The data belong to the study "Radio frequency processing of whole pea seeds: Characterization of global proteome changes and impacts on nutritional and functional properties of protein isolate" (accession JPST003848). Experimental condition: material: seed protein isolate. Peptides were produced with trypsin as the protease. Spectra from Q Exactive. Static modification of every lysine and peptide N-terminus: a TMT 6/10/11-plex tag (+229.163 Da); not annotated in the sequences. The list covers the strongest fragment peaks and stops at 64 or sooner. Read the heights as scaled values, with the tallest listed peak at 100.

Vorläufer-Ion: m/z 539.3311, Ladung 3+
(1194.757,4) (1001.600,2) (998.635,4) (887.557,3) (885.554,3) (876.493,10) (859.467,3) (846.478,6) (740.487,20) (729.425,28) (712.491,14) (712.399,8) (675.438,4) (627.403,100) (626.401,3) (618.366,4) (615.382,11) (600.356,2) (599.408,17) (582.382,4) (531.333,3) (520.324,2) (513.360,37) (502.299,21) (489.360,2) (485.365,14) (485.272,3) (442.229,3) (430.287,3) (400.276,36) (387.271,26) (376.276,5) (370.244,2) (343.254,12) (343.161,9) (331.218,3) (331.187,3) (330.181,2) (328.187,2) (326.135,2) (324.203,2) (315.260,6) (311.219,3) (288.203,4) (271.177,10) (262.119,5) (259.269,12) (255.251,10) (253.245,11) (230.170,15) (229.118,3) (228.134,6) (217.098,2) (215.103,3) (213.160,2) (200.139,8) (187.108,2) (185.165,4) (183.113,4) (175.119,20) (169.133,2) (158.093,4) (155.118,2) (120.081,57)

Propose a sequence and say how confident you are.
LGLNLFNIDVIR
Confidence: 99%

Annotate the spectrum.
120.081 → immonium F
158.093 → y1-NH3
175.119 → y1
185.165 → internal VI-CO
187.108 → internal DV-CO
200.139 → internal LN-CO
213.160 → internal VI
215.103 → internal DV
228.134 → internal LN
229.118 → internal ID
230.170 → whole tag
262.119 → internal FN
271.177 → y2-NH3
288.203 → y2
315.260 → a1
328.187 → internal IDV
343.161 → internal NID
343.254 → b1
370.244 → y3-NH3
387.271 → y3
400.276 → b2
442.229 → internal NIDV
485.272 → y4-NH3
485.365 → a3
502.299 → y4
513.360 → b3
599.408 → a4
615.382 → y5
627.403 → b4
712.399 → y6-NH3
712.491 → a5
729.425 → y6
740.487 → b5
859.467 → y7-NH3
876.493 → y7
887.557 → b6
1001.600 → b7